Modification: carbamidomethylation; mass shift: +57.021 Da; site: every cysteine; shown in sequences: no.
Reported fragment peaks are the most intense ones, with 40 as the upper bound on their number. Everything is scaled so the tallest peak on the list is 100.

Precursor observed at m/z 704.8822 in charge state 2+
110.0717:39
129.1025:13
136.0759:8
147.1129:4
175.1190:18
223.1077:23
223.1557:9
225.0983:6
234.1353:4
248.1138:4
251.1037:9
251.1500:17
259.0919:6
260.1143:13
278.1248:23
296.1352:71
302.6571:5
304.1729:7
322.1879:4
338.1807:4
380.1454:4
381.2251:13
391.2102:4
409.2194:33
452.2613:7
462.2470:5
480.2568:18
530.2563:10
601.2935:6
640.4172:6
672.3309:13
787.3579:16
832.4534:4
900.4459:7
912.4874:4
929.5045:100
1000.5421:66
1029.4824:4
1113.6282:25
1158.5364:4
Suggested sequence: ASHLAPTVNEITR (90%)
Formula: C60H101N19O20 | Calculated mass: 1407.7470 Da | Precursor mass error: +2.0 ppm | Bonds covered: 5 of 12 | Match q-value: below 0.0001 | Source protein: Talin 2 (EmuJ_001166200, A0A068XTY4) | Location: 1743-1755 | Protein's organism: Echinococcus multilocularis | Order not fixed by the main ion series: A1-H3, T7-T12
Annotation: imm. H at 110.0717, y1 at 175.1190, HL-28 internal at 223.1557, SH internal at 225.0983, HL internal at 251.1500, b3-18 at 278.1248, b3 at 296.1352, HLA internal at 322.1879, SHL internal at 338.1807, a4 at 381.2251, b4-18 at 391.2102, b4 at 409.2194, a5 at 452.2613, b5-18 at 462.2470, b5 at 480.2568, y7 at 832.4534, y8-17 at 912.4874, y8 at 929.5045, y9 at 1000.5421, y10 at 1113.6282
Apparently also in the isolation window: SYEEIDAAPEER/2 at m/z 704.81, with b2 at 251.1037, b3 at 380.1454, y4 at 530.2563, y5 at 601.2935, y6 at 672.3309, y7 at 787.3579, y8 at 900.4459, y9 at 1029.4824

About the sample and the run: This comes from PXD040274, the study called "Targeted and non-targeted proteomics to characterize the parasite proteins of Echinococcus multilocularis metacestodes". Taxon: Echinococcus multilocularis. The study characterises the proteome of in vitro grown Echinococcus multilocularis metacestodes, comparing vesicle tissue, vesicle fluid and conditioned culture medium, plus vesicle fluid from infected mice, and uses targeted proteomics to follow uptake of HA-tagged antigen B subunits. Sample conditions: material: metacestode vesicle tissue; method: nanoLC C18, Q Exactive, data-dependent label-free. Peptides were generated by digestion with trypsin. Spectra were acquired by HCD fragmentation.